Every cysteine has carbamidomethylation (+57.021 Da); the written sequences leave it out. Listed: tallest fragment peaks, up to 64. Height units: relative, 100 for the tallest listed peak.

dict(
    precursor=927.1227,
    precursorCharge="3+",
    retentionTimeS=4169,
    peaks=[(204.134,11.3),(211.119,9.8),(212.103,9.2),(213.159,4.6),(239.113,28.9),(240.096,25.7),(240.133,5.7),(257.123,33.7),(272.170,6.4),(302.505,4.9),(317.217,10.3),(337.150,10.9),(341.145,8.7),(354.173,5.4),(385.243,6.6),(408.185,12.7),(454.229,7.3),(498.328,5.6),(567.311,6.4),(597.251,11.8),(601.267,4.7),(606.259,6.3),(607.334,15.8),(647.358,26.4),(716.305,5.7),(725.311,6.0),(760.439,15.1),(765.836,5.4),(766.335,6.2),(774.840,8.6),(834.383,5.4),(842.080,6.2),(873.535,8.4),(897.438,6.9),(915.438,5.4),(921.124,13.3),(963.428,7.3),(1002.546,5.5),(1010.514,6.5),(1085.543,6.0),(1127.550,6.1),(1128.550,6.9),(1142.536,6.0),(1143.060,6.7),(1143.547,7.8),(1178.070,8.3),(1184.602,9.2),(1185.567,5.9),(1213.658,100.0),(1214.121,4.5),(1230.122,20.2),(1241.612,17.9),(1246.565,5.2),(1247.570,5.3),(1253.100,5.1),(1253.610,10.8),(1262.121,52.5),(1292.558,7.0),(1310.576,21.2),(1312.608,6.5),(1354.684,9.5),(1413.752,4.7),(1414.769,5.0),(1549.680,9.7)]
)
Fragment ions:
204.134,y2 +GK
317.217,y3 +I
647.358,y6 +GCI
760.439,y7 +I
873.535,y8 +L
1002.546,y9 +E
1213.658,y11 +PN
607.334,y11(2+)
1413.752,y13 +TV
1085.543,y19(2+)
1142.536,y20(2+) +N
1178.070,y21(2+) +A
1262.121,y23(2+) +PA
257.123,b2 +QQ
354.173,b3 +P
1230.122,y23-CH4SO(2+)
1253.100,y23-H2O(2+)
1253.610,y23-NH3(2+)
239.113,b2-H2O
240.096,b2-NH3
337.150,b3-NH3
408.185,b4-NH3
834.383,b8-H2O
601.267,b11-H2O(2+)
725.311,b13-H2O(2+)
1549.680,b14-NH3
774.840,b14-H2O(2+)
921.124,prec-H2O(3+)
212.103,int(PN)
240.133,int(PAA)
341.145,int(PNE)
454.229,int(PNEL)
567.311,int(PNELI)
Rank 1: QQPAANNQTHEM[Oxidation]TVPNELIGCIIGK
Estimated confidence: 99%
Mods: oxidation on M12
Formula: C116H191N35O40S2
Matched intensity: 69%
Backbone bonds with an ion: 13 of 24
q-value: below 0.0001
Observed mass: 2778.346 Da
Residues whose order the peaks leave open: N7-M12, T13-V14, P15-N16, G20-I22, G24-K25

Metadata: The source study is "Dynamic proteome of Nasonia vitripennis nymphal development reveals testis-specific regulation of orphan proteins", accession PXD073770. Sample source (organism): Nasonia vitripennis. The digesting enzyme was trypsin. Instrument | Q Exactive HF.